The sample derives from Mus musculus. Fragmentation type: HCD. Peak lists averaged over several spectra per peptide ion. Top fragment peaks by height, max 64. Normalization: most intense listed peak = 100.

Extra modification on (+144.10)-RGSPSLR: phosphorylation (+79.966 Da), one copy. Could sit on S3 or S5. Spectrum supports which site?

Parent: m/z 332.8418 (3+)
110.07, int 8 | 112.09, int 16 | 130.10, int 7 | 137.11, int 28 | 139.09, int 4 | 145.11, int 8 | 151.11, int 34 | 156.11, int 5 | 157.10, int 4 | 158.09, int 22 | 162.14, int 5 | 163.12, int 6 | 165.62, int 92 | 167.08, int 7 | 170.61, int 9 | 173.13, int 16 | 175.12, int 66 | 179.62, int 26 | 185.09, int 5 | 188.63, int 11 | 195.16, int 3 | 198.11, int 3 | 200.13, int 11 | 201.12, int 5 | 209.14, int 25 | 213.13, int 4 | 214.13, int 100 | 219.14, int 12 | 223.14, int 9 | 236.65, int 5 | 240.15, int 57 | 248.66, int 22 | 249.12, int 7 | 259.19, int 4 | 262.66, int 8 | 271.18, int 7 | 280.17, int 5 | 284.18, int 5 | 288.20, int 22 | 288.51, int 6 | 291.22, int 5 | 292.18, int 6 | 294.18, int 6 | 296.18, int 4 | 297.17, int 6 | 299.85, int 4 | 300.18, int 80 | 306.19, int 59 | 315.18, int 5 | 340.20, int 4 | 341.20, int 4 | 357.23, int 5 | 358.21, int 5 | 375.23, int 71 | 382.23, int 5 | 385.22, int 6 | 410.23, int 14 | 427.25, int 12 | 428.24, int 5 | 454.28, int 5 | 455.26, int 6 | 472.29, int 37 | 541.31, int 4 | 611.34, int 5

Supporting ion data: y4^2+ at 236.65, y3 at 375.23 and y4 at 472.29. Fit: S3, not S5. S3 bears the modification, and the peptide is (+144.10)-RGS(+79.97)PSLR.

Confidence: 0.99
Peaks accounted for: 112.09: imm R-NH3, 145.11: tag ion, 151.11: b1^2+, 157.10: internal-PS-CO, 158.09: y1-NH3, 167.08: internal-PS-H2O, 173.13: internal-SL-CO, 175.12: y1, 179.62: b2^2+, 185.09: internal-PS, 201.12: internal-SL, 214.13: b3-H3PO4^2+, 236.65: y4^2+, 262.66: b4-H3PO4^2+, 271.18: y2-NH3, 288.20: y2, 300.18: precursor-H3PO4^3+, 341.20: b2-NH3, 357.23: y3-H2O, 358.21: y3-NH3, 375.23: y3, 427.25: b3-H3PO4, 454.28: y4-H2O, 455.26: y4-NH3, 472.29: y4, 541.31: y5-H3PO4, 611.34: b5-H3PO4